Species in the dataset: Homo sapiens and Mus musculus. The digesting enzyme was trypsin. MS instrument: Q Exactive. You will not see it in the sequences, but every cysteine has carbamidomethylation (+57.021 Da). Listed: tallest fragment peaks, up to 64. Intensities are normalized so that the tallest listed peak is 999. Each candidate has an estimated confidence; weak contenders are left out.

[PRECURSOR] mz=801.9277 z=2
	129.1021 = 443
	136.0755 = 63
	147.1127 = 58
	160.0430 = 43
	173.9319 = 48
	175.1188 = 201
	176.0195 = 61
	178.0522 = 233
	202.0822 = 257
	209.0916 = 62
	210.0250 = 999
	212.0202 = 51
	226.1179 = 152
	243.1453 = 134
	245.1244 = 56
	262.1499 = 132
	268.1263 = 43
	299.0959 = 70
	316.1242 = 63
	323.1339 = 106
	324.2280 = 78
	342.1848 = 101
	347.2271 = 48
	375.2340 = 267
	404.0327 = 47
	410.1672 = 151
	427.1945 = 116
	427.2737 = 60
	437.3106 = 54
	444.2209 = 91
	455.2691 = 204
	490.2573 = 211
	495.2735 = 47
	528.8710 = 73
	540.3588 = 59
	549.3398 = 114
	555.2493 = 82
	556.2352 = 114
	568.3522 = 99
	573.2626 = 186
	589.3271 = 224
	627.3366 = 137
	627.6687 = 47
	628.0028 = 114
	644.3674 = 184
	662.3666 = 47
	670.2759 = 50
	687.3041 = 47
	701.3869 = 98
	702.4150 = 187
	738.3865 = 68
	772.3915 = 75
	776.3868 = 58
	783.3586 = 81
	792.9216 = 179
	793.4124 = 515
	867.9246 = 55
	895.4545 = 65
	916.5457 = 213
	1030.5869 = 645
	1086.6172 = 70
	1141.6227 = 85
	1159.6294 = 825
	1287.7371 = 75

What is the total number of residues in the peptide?
The peptide is 14 residues long.

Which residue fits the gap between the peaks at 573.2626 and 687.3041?
Observed 114.0415, residue mass 114.0429, matched to asparagine (N).

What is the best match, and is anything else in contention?
* SNNKENITIVDISR | 0.99

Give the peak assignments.
  175.1188 y1
  262.1499 y2
  375.2340 y3
  490.2573 y4
  589.3271 y5
  702.4150 y6
  916.5457 y8
  1030.5869 y9
  1159.6294 y10
  1287.7371 y11
  644.3674 y11^2
  701.3869 y12^2
  202.0822 b2
  316.1242 b3
  444.2209 b4
  573.2626 b5
  687.3041 b6
  245.1244 y2-NH3
  1141.6227 y10-H2O
  299.0959 b3-NH3
  427.1945 b4-NH3
  555.2493 b5-H2O
  556.2352 b5-NH3
  670.2759 b6-NH3
  783.3586 b7-NH3
  792.9216 parent-H2O^2
  793.4124 parent-NH3^2
  243.1453 int NK

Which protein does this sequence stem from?
Transmembrane protein 126A (TMEM126A, Q9H061, Homo sapiens), residues 6 to 19.

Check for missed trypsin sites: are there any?
1 (after K4).